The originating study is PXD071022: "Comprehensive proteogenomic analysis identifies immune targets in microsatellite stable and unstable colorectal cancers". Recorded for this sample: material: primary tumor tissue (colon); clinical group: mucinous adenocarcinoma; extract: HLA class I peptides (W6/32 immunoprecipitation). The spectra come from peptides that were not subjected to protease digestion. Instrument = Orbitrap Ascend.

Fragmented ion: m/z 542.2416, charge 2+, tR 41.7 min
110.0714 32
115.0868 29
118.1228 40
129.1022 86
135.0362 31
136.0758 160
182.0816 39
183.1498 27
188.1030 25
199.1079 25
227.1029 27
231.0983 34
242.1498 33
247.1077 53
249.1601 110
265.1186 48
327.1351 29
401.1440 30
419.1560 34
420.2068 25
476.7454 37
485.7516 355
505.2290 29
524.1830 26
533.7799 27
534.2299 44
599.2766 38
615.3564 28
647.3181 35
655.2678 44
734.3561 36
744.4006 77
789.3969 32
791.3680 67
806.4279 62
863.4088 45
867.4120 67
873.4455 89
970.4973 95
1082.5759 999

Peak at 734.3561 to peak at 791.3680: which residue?
They sit 57.0119 apart, and that matches glycine (G) (residue mass 57.0215).

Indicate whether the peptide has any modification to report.
None to report.

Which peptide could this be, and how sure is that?
1. EYGSINHTY (99%)

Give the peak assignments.
110.0714  H immonium
136.0758  Y immonium
182.0816  y1
265.1186  a2
419.1560  b4-H2O
534.2299  y4
647.3181  y5
734.3561  y6
791.3680  y7
Looks chimeric with: IPEEQRAQL, charge 2, m/z 542.29; its peaks: y5 615.3564, y6 744.4006, y7 873.4455, y8 970.4973